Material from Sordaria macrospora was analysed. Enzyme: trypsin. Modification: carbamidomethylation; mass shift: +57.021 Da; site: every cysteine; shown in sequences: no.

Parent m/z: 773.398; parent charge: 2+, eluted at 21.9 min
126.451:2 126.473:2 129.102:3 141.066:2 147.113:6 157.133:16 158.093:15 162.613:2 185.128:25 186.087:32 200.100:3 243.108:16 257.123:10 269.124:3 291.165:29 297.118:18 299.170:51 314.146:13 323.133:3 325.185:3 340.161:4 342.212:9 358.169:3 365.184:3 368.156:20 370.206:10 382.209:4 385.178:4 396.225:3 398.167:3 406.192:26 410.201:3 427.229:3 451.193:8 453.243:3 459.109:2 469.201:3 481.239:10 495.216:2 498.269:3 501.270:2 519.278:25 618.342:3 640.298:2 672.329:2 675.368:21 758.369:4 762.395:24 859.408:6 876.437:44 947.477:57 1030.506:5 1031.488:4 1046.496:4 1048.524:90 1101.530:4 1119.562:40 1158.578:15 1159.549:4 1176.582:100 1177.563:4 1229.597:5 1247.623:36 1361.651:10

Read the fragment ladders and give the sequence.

Precursor m/z = 773.398, charge = 2+, neutral mass = 1544.781 Da.

y series read C-terminus first; origin at water plus a proton (19.018):
y1 147.113: +128.095 = K
y3 291.165: +144.052 = a gap that could be G + S
y4 406.192: +115.027 = D
y5 519.278: +113.086 = L/I
y6 618.342: +99.064 = V
y7 675.368: +57.026 = G
y8 762.395: +87.027 = S
y9 876.437: +114.042 = N
y10 947.477: +71.040 = A
y11 1048.524: +101.047 = T
y12 1119.562: +71.038 = A
y13 1176.582: +57.020 = G
y14 1247.623: +71.041 = A
y15 1361.651: +114.028 = N
Gap from the last y ion to MH+: 184.14 = a gap that could be A + L/I

Series: b; read from: N-terminus; start: a proton (1.007):
b2 185.128: +184.121 = a gap that could be A + L/I
b3 299.170: +114.042 = N
b4 370.206: +71.036 = A
b5 427.229: +57.023 = G
b6 498.269: +71.040 = A

Sequence with mass gaps: (184.121 Da)NAGATANSGVLD(144.052 Da)K. Leu and Ile weigh the same, so both are written L.

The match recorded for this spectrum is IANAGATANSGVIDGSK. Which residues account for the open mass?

184.121 = IA (calculated 184.121)
144.052 = GS (calculated 144.053)
The peptide's calculated mass is 1544.779 Da.

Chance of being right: 0.99
Explained peaks: y1+ +K 147.113, y3+ +GS 291.165, y4+ +D 406.192, y5+ +I 519.278, y6+ +V 618.342, y7+ +G 675.368, y8+ +S 762.395, y9+ +N 876.437, y10+ +A 947.477, y11+ +T 1048.524, y12+ +A 1119.562, y13+ +G 1176.582, y14+ +A 1247.623, y15+ +N 1361.651, b2+ +IA 185.128, b3+ +N 299.170, b4+ +A 370.206, b5+ +G 427.229, b6+ +A 498.269, y1-H2O+ 129.102, y5-H2O+ 501.270, y9-NH3+ 859.408, y11-H2O+ 1030.506, y11-NH3+ 1031.488, y13-H2O+ 1158.578, y13-NH3+ 1159.549, y14-H2O+ 1229.597, y15-H2O++ 672.329, b5-NH3+ 410.201, b6-NH3+ 481.239, a2+ 157.133, a4+ 342.212, int(AN-CO) 158.093, int(AN) 186.087, int(AGA) 200.100, int(NAG) 243.108, int(ANA) 257.123, int(ANAG) 314.146, int(ATAN) 358.169